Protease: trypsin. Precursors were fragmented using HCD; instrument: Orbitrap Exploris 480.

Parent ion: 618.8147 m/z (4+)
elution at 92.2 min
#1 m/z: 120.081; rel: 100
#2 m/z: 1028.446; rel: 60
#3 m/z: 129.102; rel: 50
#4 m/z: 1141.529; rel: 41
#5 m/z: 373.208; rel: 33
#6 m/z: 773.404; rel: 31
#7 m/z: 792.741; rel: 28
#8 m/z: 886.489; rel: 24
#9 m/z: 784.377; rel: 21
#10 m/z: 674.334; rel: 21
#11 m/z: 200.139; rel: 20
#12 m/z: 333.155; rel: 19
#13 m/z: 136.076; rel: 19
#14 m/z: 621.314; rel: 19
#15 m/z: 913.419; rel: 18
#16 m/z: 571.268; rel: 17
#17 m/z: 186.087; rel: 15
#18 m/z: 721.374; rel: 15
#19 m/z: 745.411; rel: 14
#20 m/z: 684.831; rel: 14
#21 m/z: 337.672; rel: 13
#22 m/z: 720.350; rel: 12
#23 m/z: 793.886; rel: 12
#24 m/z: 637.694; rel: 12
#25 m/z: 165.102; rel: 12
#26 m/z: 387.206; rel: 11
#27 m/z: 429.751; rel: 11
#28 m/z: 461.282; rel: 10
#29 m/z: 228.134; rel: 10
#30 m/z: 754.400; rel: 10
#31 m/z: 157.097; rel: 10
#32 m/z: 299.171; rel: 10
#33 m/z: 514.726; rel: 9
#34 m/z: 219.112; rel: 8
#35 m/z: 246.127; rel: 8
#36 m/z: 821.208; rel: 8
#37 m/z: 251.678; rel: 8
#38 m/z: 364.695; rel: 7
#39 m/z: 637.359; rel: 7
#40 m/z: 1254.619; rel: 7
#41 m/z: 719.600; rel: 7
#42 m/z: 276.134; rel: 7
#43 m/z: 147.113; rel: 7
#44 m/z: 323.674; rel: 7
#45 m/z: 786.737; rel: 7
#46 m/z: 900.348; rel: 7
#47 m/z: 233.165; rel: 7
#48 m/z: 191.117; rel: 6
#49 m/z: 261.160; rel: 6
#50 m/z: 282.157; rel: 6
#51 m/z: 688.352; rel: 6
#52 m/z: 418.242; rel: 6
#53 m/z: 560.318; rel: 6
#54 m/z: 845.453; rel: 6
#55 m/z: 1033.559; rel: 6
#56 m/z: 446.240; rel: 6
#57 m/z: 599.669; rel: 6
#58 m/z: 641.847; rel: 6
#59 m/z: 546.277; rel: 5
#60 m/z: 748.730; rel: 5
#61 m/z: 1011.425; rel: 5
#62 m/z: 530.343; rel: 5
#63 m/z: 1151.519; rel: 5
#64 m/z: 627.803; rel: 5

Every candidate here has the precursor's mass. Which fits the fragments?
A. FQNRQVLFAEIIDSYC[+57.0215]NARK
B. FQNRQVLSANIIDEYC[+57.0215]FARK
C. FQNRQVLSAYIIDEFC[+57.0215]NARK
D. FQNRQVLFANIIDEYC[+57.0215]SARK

The answer is D.

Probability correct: 99%
Ion assignments: immonium F 120.081 | y1-H2O 129.102 | immonium Y 136.076 | y1 147.113 | internal-AN 186.087 | internal-FA-CO 191.117 | internal-QV-CO 200.139 | internal-FA 219.112 | internal-QV 228.134 | internal-LF-CO 233.165 | internal-LF 261.160 | b2 276.134 | internal-ANI 299.171 | internal-FAN 333.155 | b5++ 337.672 | b6++ 387.206 | internal-LFAN 446.240 | y4 461.282 | y8++ 514.726 | b4 546.277 | y9++ 571.268 | y5 621.314 | b5 674.334 | y11++ 684.831 | y12++ 720.350 | a6 745.411 | b6 773.404 | y6 784.377 | y13++ 793.886 | b7 886.489 | y7 913.419 | y8-NH3 1011.425 | y8 1028.446 | b8 1033.559 | y9 1141.529 | y10 1254.619